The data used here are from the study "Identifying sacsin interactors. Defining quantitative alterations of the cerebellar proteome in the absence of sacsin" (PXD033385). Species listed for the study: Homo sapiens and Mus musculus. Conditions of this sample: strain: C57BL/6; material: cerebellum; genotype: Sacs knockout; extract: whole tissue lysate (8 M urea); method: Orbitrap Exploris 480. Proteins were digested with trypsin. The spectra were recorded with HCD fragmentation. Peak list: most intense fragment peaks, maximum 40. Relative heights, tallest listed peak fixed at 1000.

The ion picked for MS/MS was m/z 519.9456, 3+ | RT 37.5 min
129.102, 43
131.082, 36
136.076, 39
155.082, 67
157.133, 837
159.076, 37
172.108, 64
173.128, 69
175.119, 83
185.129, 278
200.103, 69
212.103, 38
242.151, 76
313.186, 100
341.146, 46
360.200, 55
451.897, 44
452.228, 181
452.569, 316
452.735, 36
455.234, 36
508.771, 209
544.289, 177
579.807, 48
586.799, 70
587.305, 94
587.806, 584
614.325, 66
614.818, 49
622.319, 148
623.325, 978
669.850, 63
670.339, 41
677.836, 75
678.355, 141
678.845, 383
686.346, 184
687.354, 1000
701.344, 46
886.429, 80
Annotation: 131.082 is int(AS-CO) | 157.133 is a(2) | 159.076 is int(AS) | 172.108 is int(QA-CO) | 175.119 is y(1) | 185.129 is b(2) | 200.103 is int(QA) | 242.151 is int(LQ) | 313.186 is b(3) | 360.200 is y(3) | 452.228 is y(7)(2+) | 508.771 is y(8)(2+) | 544.289 is y(9)(2+) | 587.806 is y(10)(2+) | 614.325 is y(11)-H2O(2+) | 614.818 is y(11)-NH3(2+) | 623.325 is y(11)(2+) | 678.355 is y(12)-H2O(2+) | 678.845 is y(12)-NH3(2+) | 687.354 is y(12)(2+) | 701.344 is y(5)-NH3 | 886.429 is y(7)-NH3
Candidate: ALQASALNAW[Oxidation]RGQR
How sure: moderate
Observed mass: 1556.815 Da